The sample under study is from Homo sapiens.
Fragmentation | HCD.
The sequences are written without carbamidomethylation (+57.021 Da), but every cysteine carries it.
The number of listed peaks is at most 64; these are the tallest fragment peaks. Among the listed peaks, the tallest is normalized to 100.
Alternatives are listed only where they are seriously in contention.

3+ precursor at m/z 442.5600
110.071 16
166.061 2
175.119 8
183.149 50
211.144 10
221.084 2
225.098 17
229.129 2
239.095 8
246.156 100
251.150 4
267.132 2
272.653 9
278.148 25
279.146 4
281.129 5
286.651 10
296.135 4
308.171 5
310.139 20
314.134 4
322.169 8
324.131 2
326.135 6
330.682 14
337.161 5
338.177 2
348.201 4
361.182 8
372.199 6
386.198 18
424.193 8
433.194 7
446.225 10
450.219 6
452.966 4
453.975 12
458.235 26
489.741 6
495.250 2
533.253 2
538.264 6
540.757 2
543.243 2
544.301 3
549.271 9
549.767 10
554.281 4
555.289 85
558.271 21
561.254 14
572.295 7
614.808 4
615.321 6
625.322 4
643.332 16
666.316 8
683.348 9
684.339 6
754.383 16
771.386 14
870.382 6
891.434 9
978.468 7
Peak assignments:
- 175.12: y1
- 246.16: y2
- 361.18: y3
- 458.24: y4
- 555.29: y5
- 278.15: y5^2+
- 683.35: y6
- 754.38: y7
- 891.43: y8
- 446.23: y8^2+
- 978.47: y9
- 489.74: y9^2+
- 558.27: y10^2+
- 614.81: y11^2+
- 211.14: b2
- 348.20: b3
- 572.30: b5
- 286.65: b5^2+
- 643.33: b6
- 322.17: b6^2+
- 771.39: b7
- 386.20: b7^2+
- 229.13: y2-17
- 538.26: y5-17
- 666.32: y6-17
- 549.27: y10-18^2+
- 554.28: b5-18
- 625.32: b6-18
- 183.15: a2
- 544.30: a5
- 225.10: internal HS
- 251.15: internal IH
- 296.14: internal SHA
- 310.14: internal PPD
- 337.16: internal HAQ
- 424.19: internal SHAQ
- 433.19: internal HSHA
- 110.07: immonium H
- 549.77: y10-18^2+ M+1
Candidates, best first:
- PIHSHAQPPDAR [confident]
PTMs: none
Elemental formula: C57H88N20O17
Calculated monoisotopic mass: 1324.6636 Da
Precursor error: -4.1 ppm
Intensity explained: 82%
Cleavages seen: 11 of 11
Source protein: Protein FAM171B (FAM171B, Q6P995)
Observed mass: 1324.658 Da